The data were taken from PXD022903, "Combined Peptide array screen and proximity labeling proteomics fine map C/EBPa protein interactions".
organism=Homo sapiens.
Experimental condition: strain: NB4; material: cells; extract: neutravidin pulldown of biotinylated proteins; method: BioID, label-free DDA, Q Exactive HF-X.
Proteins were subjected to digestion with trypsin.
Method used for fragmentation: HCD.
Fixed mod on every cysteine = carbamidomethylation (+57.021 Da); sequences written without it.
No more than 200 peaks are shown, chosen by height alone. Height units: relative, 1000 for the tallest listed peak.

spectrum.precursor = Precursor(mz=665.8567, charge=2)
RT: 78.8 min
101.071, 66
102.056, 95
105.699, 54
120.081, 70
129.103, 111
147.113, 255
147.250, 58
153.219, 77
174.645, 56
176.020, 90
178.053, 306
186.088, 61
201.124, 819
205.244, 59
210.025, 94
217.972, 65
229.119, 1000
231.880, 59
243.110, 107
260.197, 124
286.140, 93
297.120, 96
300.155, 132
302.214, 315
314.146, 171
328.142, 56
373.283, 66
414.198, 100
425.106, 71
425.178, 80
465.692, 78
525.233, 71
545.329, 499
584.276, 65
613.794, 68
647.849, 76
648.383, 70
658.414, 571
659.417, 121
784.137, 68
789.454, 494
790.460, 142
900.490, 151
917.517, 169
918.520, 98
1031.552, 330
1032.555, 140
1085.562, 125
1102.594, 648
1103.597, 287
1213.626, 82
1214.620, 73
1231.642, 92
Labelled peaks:
* 147.113 = y1 +K
* 260.197 = y2 +I
* 373.283 = y3 +L
* 545.329 = y5 +GD
* 658.414 = y6 +L
* 789.454 = y7 +M
* 917.517 = y8 +Q
* 1031.552 = y9 +N
* 1102.594 = y10 +A
* 1231.642 = y11 +E
* 229.119 = b2 +VE
* 300.155 = b3 +A
* 414.198 = b4 +N
* 129.103 = y1-H2O
* 900.490 = y8-NH3
* 1085.562 = y10-NH3
* 1213.626 = y11-H2O
* 525.233 = b5-NH3
* 201.124 = a2
* 186.088 = internal-AN
* 243.110 = internal-NQ
* 286.140 = internal-LGD
* 314.146 = internal-ANQ
* 101.071 = immonium Q
* 102.056 = immonium E
* 659.417 = y6+i
* 790.460 = y7+i
* 918.520 = y8+i
* 1032.555 = y9+i
* 1103.597 = y10+i
* 1214.620 = y11-H2O+i
Possible sequences: {"VEANQMLGDLIK": "very high"}
Modifications: none
Elemental formula: C57H99N15O19S
Theoretical neutral mass: 1329.6962 Da
Mass error: +2.0 ppm
Explained intensity: 78%
Backbone bonds with an ion: 10 of 11
Protein: Pyruvate carboxylase, mitochondrial (PC, P11498)
Peptide ends: one end was not made by the enzyme